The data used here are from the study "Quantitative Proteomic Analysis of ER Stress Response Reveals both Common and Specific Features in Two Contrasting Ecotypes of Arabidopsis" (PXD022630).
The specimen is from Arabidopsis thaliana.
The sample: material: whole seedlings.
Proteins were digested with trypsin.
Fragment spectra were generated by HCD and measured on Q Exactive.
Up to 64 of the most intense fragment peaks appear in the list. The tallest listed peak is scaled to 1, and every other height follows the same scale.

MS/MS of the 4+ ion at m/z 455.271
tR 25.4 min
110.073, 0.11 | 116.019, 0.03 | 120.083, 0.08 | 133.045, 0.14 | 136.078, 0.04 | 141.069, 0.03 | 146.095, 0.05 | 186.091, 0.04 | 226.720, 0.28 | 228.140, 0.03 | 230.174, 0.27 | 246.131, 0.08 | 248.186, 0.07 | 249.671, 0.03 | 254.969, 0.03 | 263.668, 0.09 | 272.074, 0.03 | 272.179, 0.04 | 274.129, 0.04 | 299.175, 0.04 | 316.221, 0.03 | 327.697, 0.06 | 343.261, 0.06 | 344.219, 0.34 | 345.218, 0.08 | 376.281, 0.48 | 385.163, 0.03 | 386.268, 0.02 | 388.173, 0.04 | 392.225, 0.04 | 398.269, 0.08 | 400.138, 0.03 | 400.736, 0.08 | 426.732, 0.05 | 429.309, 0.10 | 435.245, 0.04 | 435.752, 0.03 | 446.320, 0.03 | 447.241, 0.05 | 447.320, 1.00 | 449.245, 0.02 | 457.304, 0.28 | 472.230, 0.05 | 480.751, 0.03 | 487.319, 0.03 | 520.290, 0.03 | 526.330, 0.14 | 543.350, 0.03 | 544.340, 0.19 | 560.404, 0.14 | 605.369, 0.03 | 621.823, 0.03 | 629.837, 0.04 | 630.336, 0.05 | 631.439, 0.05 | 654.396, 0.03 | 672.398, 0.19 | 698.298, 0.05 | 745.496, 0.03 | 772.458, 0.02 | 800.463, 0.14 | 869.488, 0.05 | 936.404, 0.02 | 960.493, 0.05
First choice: [+229.1629]-NLSQQC[+57.0215]LNALAK[+229.1629]
Probability: 99%
Modifications: a TMT 6/10/11-plex tag on the N-terminus, carbamidomethylation on C6 and a TMT 6/10/11-plex tag on K12 | Matched intensity: 67% | Backbone bonds with an ion: 11 of 11 | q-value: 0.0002 | Order not fixed by the main ion series: none
Ions assigned:
m/z 133.045: Imm-C(cam)
m/z 186.091: internal-NA
m/z 228.140: internal-LN
m/z 230.174: intact tag
m/z 246.131: internal-C[+57.0215]L-CO
m/z 274.129: internal-C[+57.0215]L
m/z 299.175: internal-LNA
m/z 344.219: b1
m/z 345.218: b1 iso1
m/z 376.281: y1
m/z 388.173: internal-C[+57.0215]LN
m/z 429.309: a2
m/z 447.320: y2
m/z 457.304: b2
m/z 526.330: b3-H2O
m/z 544.340: b3
m/z 560.404: y3
m/z 631.439: y4
m/z 654.396: b4-H2O
m/z 672.398: b4
m/z 745.496: y5
m/z 772.458: a5
m/z 800.463: b5
m/z 960.493: b6